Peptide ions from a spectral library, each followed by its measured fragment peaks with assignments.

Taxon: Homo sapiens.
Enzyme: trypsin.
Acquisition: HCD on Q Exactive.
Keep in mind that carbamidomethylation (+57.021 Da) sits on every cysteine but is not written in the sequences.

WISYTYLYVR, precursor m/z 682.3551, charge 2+
272.1763;1000 <a2>
1064.5449;740 <y8>
255.1497;514
159.0922;444 <immonium W>
136.0762;420 <immonium Y>
120.0814;345
143.1184;328
175.1194;292 <y1>
110.0720;223
187.0871;194
200.1439;179
545.3062;165
708.3697;161
227.1549;159
170.0605;150
130.0657;146
814.4493;146 <y6>
300.1714;137 <b2>
977.5143;130 <y7>
713.4008;115 <y5>
550.3373;112 <y4>
171.1133;109
129.1028;108
133.0865;94
147.1132;92
437.2528;87 <y3>
1177.6302;83 <y9>
132.0814;83
283.1449;77
141.1026;75
201.1238;73 <internal-IS>
179.0491;70
173.1289;68 <internal-IS-CO>
130.0869;63
601.3345;62
649.4062;56
187.1445;54
215.1396;54
250.0861;52
274.1883;52 <y2>
Reliability: 99%

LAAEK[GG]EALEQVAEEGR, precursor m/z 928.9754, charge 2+
1101.5574;1000 <y10>
561.2649;964 <y5>
917.4343;804 <y8>
1230.5992;765 <y11>
1030.5195;672 <y9>
232.1409;628 <y2>
185.1289;569 <b2>
361.1837;550 <y3>
788.3934;499 <y7>
443.2267;405 <internal-AEK[GG]>
660.3329;400 <y6>
372.1887;389 <internal-EK[GG]>
490.2273;363 <y4>
256.1660;331 <b3>
627.3480;256 <b5>
756.3917;242 <b6>
157.1339;220 <a2>
201.0875;219 <internal-AE>
217.7083;200
175.1195;197 <y1>
385.2090;197 <b4>
354.1783;180 <internal-EK[GG]-H2O>
217.6949;178
425.2152;169 <internal-AEK[GG]-H2O>
827.4271;160 <b7>
1472.7430;150 <y12>
572.2701;138 <internal-AEK[GG]E>
554.2585;134
643.3038;122 <y6-NH3>
736.8713;121 <y12²⁺>
871.9500;116
483.2197;108
258.1450;108
514.2634;105 <internal-AAEK[GG]>
1212.5869;103 <y11-H2O>
940.5085;102 <b8>
129.1029;100
302.4012;96
315.1662;96
357.2141;92 <a4>
Reliability: 99%